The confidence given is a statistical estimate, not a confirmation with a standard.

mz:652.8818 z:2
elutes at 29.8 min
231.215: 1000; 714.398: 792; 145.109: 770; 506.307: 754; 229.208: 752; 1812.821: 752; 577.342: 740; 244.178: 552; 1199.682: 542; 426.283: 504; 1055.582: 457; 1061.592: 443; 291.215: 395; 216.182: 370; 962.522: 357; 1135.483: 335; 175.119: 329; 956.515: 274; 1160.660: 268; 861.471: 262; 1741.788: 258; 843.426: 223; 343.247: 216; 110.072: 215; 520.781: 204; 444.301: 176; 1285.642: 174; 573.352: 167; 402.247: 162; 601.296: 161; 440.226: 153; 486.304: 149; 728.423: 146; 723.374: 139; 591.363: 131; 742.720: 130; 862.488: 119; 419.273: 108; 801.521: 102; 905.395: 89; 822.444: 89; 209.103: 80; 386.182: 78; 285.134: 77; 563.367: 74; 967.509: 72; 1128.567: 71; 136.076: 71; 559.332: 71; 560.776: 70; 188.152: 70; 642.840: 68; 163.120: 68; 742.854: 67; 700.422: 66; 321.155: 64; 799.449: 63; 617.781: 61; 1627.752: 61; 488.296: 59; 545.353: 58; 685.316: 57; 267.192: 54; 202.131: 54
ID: (itraq4)-VVTFHASQK(itraq4) - confident, 99%
Modified residues: an iTRAQ 4-plex tag on the N-terminus and an iTRAQ 4-plex tag on K9 | Formula: C54[13C]6H97N15[15N]2O15 | Precursor mass error: -0.1 ppm | Cleavages seen: 8 of 8 | Protein match: Integration host factor subunit alpha (ihfA, Q9F297) | Location: 79-87 | Organism: Neisseria gonorrhoeae | Observed mass: 1303.749 Da | Residues the ladder does not order: none
Marked peaks: 291.22 y1, 419.27 y2, 506.31 y3, 577.34 y4, 714.40 y5, 861.47 y6, 962.52 y7, 1061.59 y8, 244.18 b1, 343.25 b2, 444.30 b3, 591.36 b4, 728.42 b5, 402.25 y2-NH3, 488.30 y3-H2O, 559.33 y4-H2O, 426.28 b3-H2O, 573.35 b4-H2O, 216.18 a1, 563.37 a4, 700.42 a5, 209.10 HA internal, 285.13 FH internal, 386.18 TFH internal, 110.07 imm. H, 145.11 tag ion

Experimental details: This sample is of Neisseria gonorrhoeae origin. Experimental condition: material: cells; medium: GC agar; time: 20 h growth; extract: whole-cell lysate, tryptic peptides; itraq channels: reference strain ATCC 49226 (114) and three cephalosporin-resistant clinical isolates (115, 116, 117). The protease used was trypsin. Source instrument: Q Exactive.